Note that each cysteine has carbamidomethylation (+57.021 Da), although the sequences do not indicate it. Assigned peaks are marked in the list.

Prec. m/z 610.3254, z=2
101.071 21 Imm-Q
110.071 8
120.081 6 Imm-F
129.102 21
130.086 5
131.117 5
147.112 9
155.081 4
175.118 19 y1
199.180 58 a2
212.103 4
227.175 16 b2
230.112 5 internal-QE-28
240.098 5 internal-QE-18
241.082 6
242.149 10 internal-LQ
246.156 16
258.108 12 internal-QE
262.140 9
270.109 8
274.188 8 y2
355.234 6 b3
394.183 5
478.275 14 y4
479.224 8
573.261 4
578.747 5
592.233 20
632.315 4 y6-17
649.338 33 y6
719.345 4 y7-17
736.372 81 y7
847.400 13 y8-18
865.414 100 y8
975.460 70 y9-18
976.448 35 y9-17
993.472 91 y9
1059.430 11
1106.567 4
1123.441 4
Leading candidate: LLQESGNGFVR
Match confidence: near certain
Modified residues: none
Formula: C53H86N16O17
Matched intensity: 80%
Backbone bonds with an ion: 7 of 10

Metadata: Cell line proteomes, deep-scale with peptide fractionation; LC-MS/MS on an Orbitrap Fusion Lumos; reanalysed with MaxQuant. The protease here was trypsin. These spectra were measured on Orbitrap Fusion Lumos.